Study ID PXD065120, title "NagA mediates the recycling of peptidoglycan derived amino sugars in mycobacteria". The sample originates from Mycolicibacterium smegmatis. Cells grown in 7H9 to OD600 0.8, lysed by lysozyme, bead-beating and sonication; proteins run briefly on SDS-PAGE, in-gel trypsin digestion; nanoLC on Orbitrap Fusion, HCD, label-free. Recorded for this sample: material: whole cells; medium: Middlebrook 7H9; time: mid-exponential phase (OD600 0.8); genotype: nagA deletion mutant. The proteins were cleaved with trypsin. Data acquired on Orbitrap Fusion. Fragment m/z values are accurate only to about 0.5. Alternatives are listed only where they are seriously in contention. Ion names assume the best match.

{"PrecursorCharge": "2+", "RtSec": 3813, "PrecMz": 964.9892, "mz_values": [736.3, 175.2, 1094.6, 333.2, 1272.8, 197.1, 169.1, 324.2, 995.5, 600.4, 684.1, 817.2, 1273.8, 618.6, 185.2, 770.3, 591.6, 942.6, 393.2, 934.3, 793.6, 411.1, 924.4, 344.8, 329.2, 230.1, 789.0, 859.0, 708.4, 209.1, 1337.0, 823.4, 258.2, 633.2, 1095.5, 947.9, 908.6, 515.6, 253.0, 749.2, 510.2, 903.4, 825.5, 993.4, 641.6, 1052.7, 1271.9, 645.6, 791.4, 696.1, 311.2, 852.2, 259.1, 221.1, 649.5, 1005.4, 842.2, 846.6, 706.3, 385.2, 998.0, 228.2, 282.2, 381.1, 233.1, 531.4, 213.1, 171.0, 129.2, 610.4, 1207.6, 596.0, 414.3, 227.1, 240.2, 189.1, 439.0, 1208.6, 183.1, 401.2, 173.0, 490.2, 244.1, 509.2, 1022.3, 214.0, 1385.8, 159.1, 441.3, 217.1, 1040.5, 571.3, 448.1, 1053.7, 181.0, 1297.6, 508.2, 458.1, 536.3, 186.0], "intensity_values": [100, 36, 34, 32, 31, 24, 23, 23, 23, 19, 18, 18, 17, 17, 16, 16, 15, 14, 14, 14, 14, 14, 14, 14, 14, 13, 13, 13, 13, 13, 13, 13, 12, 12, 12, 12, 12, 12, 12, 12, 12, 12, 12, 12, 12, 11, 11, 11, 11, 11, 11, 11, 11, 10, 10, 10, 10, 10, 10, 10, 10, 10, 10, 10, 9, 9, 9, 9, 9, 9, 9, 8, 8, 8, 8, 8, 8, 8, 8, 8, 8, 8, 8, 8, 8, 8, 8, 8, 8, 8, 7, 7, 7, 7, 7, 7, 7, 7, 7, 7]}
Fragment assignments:
175.2	y1
185.2	a2
213.1	b2
258.2	y2-H2O
333.2	y3
393.2	a4
448.1	y4
508.2	a5
536.3	b5
823.4	y15^2
825.5	y7
859.0	y16^2
908.6	y17^2
924.4	y8
995.5	y9
1094.6	y10
1095.5	y10+i
1207.6	y11
1208.6	y11+i
Shortlist:
1) LVAHDGELVAVEFTDGTR [firm]
Modified residues: none
Calculated monoisotopic mass: 1927.9640 Da
Mass error: -0.1 ppm
Explained intensity: 22%
Bonds covered: 12 of 17
Precursor neutral mass: 1927.964 Da